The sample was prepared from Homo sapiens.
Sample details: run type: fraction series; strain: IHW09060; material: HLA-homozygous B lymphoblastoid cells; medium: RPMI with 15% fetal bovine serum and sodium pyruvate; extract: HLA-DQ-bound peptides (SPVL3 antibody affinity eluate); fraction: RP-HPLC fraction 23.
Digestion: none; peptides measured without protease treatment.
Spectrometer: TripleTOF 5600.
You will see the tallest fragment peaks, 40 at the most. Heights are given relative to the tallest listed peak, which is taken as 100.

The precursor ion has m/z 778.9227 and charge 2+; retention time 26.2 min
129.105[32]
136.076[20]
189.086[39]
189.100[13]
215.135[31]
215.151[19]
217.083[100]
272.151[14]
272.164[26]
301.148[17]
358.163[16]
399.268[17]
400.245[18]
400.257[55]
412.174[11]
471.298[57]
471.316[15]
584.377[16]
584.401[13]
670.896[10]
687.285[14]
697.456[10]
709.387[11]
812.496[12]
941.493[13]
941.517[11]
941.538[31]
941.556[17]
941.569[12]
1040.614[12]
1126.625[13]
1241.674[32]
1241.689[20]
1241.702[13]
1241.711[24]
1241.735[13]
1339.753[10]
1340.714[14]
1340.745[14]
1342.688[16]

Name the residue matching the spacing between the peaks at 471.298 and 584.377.
A gap of 113.079 fits leucine or isoleucine (L/I), residue mass 113.084.

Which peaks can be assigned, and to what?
{"215.135": "y2+ +PV", "272.164": "y3+ +G", "400.257": "y4+ +K", "471.298": "y5+ +A", "584.377": "y6+ +I", "697.456": "y7+ +L", "812.496": "y8+ +D", "941.538": "y9+ +E", "1040.614": "y10+ +V", "1241.674": "y13+ +GGS", "1340.745": "y14+ +V", "670.896": "y14++", "217.083": "b2+ +SE", "1342.688": "b14+", "412.174": "b5-H2O+", "189.086": "a2+", "301.148": "internal-VGGS", "358.163": "internal-EDL"}

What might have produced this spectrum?
SEVGGSVEDLIAKGPV
Confidence: 0.99
Runners-up: none close